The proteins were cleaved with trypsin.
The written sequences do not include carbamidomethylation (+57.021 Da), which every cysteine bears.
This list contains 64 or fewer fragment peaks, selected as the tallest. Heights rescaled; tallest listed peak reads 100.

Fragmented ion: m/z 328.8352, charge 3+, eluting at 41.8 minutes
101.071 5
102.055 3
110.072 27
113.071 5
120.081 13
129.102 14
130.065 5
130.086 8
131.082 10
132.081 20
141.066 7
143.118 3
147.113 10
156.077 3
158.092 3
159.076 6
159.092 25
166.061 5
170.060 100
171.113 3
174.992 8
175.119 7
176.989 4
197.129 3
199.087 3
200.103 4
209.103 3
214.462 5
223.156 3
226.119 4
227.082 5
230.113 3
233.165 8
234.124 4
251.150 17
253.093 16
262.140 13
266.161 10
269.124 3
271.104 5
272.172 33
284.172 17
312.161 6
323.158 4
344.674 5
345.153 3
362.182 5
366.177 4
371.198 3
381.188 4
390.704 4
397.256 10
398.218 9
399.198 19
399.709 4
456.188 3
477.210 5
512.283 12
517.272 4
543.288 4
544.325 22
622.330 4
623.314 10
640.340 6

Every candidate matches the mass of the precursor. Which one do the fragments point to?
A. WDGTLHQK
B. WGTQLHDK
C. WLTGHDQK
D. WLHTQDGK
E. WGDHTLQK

Candidate B, WGTQLHDK.

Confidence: very high
Annotated peaks:
* 147.113 = y1
* 262.140 = y2
* 399.198 = y3
* 200.103 = y3^2
* 512.283 = y4
* 640.340 = y5
* 371.198 = y6^2
* 399.709 = y7^2
* 345.153 = b3
* 362.182 = b6^2
* 129.102 = y1-H2O
* 130.086 = y1-NH3
* 381.188 = y3-H2O
* 622.330 = y5-H2O
* 623.314 = y5-NH3
* 312.161 = y5-NH3^2
* 390.704 = y7-H2O^2
* 456.188 = b4-NH3
* 323.158 = prec-NH3^3
* 366.177 = int(LHD)
* 101.071 = immonium Q
* 110.072 = immonium H
* 159.092 = immonium W